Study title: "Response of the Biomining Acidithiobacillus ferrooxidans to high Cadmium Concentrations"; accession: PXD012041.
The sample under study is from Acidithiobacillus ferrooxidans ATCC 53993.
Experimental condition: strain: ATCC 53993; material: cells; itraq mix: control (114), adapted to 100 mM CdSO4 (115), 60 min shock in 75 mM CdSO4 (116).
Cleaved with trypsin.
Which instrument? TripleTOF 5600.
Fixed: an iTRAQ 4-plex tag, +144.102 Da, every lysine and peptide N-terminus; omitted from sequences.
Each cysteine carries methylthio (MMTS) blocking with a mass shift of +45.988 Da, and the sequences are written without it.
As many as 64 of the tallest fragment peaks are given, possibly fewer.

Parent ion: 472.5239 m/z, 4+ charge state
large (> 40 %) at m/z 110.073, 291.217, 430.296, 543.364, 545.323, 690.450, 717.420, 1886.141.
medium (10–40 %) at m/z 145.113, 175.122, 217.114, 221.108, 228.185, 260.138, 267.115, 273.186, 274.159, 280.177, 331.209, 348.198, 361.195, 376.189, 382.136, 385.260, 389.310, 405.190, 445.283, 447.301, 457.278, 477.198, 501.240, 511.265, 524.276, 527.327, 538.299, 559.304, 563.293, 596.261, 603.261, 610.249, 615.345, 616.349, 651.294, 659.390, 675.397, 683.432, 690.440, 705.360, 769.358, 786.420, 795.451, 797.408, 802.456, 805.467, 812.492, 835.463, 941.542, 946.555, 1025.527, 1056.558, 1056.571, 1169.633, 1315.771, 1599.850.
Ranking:
  KGPFIDEHLDRK, 0.90
Modifications: only the fixed ones
Formula: C77[13C]9H139N22[15N]3O22
Matched intensity: 30%
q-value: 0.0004
From protein: Small ribosomal subunit protein uS19 (rpsS, B5ELY3)
Protein positions: 7-18
Taxon: Acidithiobacillus ferrooxidans
Observed mass: 1886.066 Da
Residues whose order the peaks leave open: K1-F4, H8-R11
Fragment matches: {"y1": 291.217, "y5": 812.492, "y6": 941.542, "y7": 1056.558, "y8": 1169.633, "b6": 946.555, "b7^2": 538.299, "y2-17": 430.296, "y3-17": 545.323, "y5-17": 795.451, "a1": 389.310, "int. FID": 376.189, "int. DEH": 382.136, "imm(H)": 110.073}